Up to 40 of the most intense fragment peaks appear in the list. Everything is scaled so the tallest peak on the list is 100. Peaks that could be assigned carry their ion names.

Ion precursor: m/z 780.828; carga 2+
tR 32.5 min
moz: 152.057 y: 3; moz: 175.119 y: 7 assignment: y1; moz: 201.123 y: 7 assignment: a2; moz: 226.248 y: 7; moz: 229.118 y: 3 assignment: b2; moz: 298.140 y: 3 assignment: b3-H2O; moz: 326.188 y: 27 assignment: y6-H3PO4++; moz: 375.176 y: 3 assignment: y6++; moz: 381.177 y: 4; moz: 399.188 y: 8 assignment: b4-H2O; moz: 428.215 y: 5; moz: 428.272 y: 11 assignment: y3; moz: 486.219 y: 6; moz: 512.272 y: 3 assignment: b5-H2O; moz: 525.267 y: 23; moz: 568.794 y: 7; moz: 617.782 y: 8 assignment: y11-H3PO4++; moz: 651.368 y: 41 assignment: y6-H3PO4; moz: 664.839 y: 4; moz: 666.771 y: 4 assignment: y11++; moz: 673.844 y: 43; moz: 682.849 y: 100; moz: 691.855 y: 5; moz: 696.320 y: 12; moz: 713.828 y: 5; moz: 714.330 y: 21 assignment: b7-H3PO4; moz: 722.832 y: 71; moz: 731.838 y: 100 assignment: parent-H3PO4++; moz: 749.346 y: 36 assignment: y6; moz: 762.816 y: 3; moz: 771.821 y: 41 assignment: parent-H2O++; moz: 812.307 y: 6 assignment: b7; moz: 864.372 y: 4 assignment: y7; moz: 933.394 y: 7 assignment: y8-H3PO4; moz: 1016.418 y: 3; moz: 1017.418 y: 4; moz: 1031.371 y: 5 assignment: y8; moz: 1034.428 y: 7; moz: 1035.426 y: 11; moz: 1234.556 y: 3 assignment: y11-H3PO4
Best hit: EVSTLS[Phospho]DPGS[Phospho]PRR
Reliability: high
Modifications: phosphorylation on S6 and phosphorylation on S10
Monoisotopic mass: 1559.6382 Da
Explained intensity: 52%
Observed mass: 1559.641 Da

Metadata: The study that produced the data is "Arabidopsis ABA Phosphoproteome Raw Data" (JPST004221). In terms of species, the sample is from Arabidopsis thaliana. Peptides were produced with trypsin as the protease. Instrument: Q Exactive, HCD.